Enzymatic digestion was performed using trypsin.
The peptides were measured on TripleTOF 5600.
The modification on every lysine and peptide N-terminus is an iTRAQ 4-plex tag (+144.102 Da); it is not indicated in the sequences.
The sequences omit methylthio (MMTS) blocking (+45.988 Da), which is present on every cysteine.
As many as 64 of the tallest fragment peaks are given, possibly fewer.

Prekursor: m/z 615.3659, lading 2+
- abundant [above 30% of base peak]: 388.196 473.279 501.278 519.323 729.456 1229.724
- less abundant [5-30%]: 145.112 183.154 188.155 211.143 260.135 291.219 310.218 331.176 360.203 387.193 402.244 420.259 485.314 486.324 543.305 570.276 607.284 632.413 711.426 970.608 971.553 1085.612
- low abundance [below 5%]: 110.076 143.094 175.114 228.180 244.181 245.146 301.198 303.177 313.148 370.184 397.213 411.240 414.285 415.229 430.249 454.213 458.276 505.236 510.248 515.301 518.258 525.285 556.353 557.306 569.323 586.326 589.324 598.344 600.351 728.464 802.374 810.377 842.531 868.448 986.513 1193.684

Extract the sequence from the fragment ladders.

The precursor has m/z 615.3659 and charge 2+, which gives a neutral mass of 1228.717 Da.

y series, reading in from the C-terminus, initial value water plus a proton (19.018):
y1 291.219: +272.201 = K(+144.10)
y2 420.259: +129.040 = E
y3 519.323: +99.064 = V
y4 632.413: +113.090 = L/I
y5 729.456: +97.043 = P
y6 842.531: +113.075 = L/I
y? 970.608: +128.077 = tentatively Q, or A + G, order unknown
Step from the final y ion to the whole peptide (MH+): 259.12 = D with the terminal +144.10

b series, reading in from the N-terminus, initial value a proton (1.007):
b1 260.135: +259.128 = D with the terminal +144.10
b2 331.176: +71.041 = A
b3 388.196: +57.020 = G
b4 501.278: +113.082 = L/I
b6 711.426: +210.148 = tentatively L/I + P, order unknown
Delta (MH+ - H2O - last b): 500.29 = a gap that this step does not resolve

The spectrum is assigned to DAGIPIVEK, calculated mass 1228.727 Da. These steps cannot tell L from I.

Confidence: near certain
Identified fragments: 291.219 -> y1; 420.259 -> y2; 519.323 -> y3; 632.413 -> y4; 729.456 -> y5; 842.531 -> y6; 970.608 -> y8; 260.135 -> b1; 331.176 -> b2; 388.196 -> b3; 501.278 -> b4; 711.426 -> b6; 402.244 -> y2-18; 370.184 -> b3-18; 303.177 -> a2; 360.203 -> a3; 211.143 -> IP internal